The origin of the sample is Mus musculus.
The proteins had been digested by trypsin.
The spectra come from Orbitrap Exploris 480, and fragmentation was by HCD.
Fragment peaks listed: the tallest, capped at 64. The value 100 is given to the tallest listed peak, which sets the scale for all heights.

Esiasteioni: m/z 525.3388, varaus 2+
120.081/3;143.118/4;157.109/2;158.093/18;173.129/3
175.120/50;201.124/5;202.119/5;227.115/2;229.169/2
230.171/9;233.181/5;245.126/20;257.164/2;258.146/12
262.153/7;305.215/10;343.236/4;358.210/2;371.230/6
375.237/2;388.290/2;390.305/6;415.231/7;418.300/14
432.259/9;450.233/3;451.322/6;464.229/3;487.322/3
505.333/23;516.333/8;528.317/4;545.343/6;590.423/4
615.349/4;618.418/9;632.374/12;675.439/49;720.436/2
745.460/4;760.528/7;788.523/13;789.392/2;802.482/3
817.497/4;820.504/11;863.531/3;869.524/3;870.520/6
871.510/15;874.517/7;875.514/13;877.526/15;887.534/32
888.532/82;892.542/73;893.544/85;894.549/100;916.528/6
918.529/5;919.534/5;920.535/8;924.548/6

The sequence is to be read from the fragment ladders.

The precursor appears at m/z 525.3388 with charge 2+; its neutral mass is 1048.663 Da.

y series from the C-terminal end, starting value H2O + H+ (19.018):
y1 175.120: +156.102 = R
y2 262.153: +87.033 = S
y3 375.237: +113.084 = L/I
y4 432.259: +57.022 = G
y5 545.343: +113.084 = L/I
y6 632.374: +87.031 = S
From the end of the y ladder to the whole peptide (MH+): 417.30 = L/I with the terminal +304.21

From a start of one proton (1.007), the b ions read from the N-terminal end:
b1 418.300: +417.293 = L/I with the terminal +304.21
b2 505.333: +87.033 = S
b3 618.418: +113.085 = L/I
b4 675.439: +57.021 = G
b5 788.523: +113.084 = L/I
Taking water and the last b ion from MH+ leaves 243.14 = a gap consistent with R + S

Answer: the peptide is [TMTpro]-LSLGLSR, with calculated mass 1048.657 Da. The steps do not tell L from I, so the letters chosen there are not shown by the ladders.

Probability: 0.99
Assigned peaks: 157.109 y1-18; 158.093 y1-17; 175.120 y1; 245.126 y2-17; 258.146 int. SLG; 262.153 y2; 305.215 tag ion; 358.210 y3-17; 371.230 int. SLGL; 375.237 y3; 390.305 a1; 415.231 y4-17; 418.300 b1; 432.259 y4; 487.322 b2-18; 505.333 b2; 516.333 precursor-18^2; 528.317 y5-17; 545.343 y5; 590.423 a3; 615.349 y6-17; 618.418 b3; 632.374 y6; 675.439 b4; 760.528 a5; 788.523 b5